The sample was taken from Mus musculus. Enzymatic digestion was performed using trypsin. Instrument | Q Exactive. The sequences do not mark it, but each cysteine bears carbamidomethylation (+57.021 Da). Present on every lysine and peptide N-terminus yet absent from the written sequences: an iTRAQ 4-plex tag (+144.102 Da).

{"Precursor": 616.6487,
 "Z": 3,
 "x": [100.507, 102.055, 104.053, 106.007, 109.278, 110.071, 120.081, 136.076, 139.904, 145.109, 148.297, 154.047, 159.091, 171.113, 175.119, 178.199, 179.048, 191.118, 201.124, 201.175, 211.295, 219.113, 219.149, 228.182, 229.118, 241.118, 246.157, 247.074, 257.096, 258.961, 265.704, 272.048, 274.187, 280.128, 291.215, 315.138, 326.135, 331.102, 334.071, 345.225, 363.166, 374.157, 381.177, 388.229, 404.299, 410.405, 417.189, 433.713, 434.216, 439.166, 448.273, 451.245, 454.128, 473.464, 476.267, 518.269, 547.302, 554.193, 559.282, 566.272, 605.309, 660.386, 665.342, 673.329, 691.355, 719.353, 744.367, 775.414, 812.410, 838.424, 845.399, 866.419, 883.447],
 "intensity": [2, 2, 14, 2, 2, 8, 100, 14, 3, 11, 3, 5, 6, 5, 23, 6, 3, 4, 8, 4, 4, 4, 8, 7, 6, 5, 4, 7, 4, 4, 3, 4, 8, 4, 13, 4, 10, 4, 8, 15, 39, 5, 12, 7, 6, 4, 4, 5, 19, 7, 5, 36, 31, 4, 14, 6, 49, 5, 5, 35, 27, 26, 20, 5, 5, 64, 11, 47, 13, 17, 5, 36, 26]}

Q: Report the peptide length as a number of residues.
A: The peptide has 13 residues.

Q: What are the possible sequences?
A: TVMENFVAFVDKC [very strong]

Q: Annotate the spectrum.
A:
| m/z | ion |
|---|---|
| 102.055 | immonium E |
| 104.053 | immonium M |
| 120.081 | immonium F |
| 145.109 | tag ion |
| 171.113 | internal-VA |
| 179.048 | y1+ |
| 191.118 | internal-AF-CO |
| 219.113 | internal-AF |
| 246.157 | b1+ |
| 345.225 | b2+ |
| 388.229 | internal-DK |
| 433.713 | y6-NH3++ |
| 434.216 | y2-NH3+ |
| 448.273 | a3+ |
| 451.245 | y2+ |
| 476.267 | b3+ |
| 566.272 | y3+ |
| 605.309 | b4+ |
| 665.342 | y4+ |
| 691.355 | a5+ |
| 719.353 | b5+ |
| 812.410 | y5+ |
| 838.424 | a6+ |
| 866.419 | b6+ |
| 883.447 | y6+ |

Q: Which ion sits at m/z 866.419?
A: m/z 866.419 corresponds to b6+, i.e. the first 6 residues (TVMENF), charge 1+.

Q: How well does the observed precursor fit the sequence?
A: The calculated m/z comes out at 616.6473, for an error of +2.2 ppm.